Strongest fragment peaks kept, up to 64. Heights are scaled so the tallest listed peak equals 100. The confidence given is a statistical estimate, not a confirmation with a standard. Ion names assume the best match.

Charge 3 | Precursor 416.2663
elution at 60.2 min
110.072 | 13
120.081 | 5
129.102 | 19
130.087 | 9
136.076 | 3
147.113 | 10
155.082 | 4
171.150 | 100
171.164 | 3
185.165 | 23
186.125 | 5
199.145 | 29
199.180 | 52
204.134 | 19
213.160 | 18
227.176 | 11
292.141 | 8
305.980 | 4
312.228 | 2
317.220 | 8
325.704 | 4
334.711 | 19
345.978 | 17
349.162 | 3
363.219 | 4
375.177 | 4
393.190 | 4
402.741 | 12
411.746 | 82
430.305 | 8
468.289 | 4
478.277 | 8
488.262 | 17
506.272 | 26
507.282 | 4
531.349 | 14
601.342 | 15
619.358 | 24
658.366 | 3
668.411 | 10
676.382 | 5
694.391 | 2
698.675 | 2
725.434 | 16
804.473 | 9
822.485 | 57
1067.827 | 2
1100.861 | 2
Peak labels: {"147.11": "y1 +K", "204.13": "y2 +G", "317.22": "y3 +I", "430.31": "y4 +L", "531.35": "y5 +T", "668.41": "y6 +H", "334.71": "y6^2", "725.43": "y7 +G", "363.22": "y7^2", "822.49": "y8 +P", "411.75": "y8^2", "468.29": "y9^2 +I", "199.15": "b2 +VV", "312.23": "b3 +I", "129.10": "y1-H2O", "130.09": "y1-NH3", "186.13": "y2-H2O", "325.70": "y6-H2O^2", "804.47": "y8-H2O", "402.74": "y8-H2O^2", "171.15": "a2", "155.08": "int(PG)", "185.17": "int(VI-CO)", "199.18": "int(II-CO)", "213.16": "int(VI)", "227.18": "int(II)", "292.14": "int(PGH)", "393.19": "int(PGHT)", "506.27": "int(PGHTL)", "619.36": "int(PGHTLI)", "110.07": "imm H"}
Best candidate: VVIIPGHTLIGK
Confidence: very high, 99%
Not ruled out: none found
Modified residues: none
Precursor mass error: -3.1 ppm
Bonds covered: 10 of 11
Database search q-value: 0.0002
Protein: Phage-related cell wall hydrolase (Endolysin) (CD630_18980, Q187L1)
Protein positions: 3-14
Organism: Clostridioides difficile
Order not shown by the fragments: none

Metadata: The sample derives from Clostridioides difficile 630. Sample conditions: strain: 630; material: spores; extract: total spore proteins, urea 8 M. The peptides come from proteins digested with trypsin. The measurements used Q Exactive HF as the mass spectrometer and HCD for fragmentation.